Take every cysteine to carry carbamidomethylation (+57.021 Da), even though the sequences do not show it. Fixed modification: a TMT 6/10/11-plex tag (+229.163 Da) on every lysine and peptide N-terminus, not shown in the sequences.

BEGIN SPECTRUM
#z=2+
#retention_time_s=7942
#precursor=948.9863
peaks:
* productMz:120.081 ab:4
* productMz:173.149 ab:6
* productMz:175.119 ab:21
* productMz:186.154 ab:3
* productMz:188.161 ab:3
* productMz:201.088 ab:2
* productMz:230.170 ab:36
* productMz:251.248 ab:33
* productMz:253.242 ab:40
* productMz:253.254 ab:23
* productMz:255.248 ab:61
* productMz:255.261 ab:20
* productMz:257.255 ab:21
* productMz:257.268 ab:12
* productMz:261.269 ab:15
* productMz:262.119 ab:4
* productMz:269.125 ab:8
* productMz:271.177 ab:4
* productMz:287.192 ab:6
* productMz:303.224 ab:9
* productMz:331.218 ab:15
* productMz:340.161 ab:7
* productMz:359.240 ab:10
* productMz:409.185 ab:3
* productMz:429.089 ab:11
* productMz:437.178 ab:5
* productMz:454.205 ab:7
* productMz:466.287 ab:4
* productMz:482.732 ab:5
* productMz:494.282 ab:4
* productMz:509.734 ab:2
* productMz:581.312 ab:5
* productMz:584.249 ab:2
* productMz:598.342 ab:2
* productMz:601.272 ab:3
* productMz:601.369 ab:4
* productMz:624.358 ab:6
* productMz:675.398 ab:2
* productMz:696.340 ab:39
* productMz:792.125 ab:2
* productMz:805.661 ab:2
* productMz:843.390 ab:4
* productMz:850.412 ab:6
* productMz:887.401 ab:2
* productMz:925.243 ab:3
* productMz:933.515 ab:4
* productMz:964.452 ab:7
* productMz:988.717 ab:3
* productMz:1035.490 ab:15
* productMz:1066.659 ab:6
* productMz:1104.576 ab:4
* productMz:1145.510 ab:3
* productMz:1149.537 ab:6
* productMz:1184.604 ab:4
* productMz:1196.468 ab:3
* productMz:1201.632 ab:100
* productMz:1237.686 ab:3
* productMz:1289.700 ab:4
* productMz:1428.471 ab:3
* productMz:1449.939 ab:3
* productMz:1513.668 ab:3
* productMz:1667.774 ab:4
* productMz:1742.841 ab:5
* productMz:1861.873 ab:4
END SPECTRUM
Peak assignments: 120.08 immonium F; 175.12 y1+; 230.17 intact tag; 269.13 int PGN; 271.18 y2-NH3+; 303.22 a1+; 331.22 b1+; 340.16 int PGNA; 359.24 y3+; 454.21 int PGNAN; 466.29 a2+; 494.28 b2+; 581.31 b3+; 601.27 int PGNANF; 601.37 y5+; 696.34 b4+; 850.41 b6+; 933.52 y8+; 964.45 b7+; 1035.49 b8+; 1104.58 y10+; 1149.54 b9+; 1184.60 y11-NH3+; 1201.63 y11+
Best candidate: TYSDPGNANFLEAIR, 0.99
Calculated monoisotopic mass: 1895.9580 Da; Matched intensity: 49%; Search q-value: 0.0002; From protein: NSFL1 cofactor p47 (A0A3Q2E0T4); Organism: Cyprinodon variegatus; Stretches of unproven order: L11-E12, A13-I14

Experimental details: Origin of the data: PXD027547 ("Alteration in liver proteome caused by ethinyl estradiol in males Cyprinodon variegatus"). The origin of the sample is Cyprinodon variegatus. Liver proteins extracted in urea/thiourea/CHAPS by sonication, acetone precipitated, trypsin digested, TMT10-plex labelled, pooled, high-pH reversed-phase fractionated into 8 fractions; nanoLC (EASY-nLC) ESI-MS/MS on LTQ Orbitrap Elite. Recorded for this sample: run type: fraction series; material: liver; sex: male; TMT mix: 5 ethinyl estradiol 100 ng/L pools and 5 solvent control (DMSO) pools; time: 7 days exposure. Protease used: trypsin. Run on LTQ Orbitrap Elite.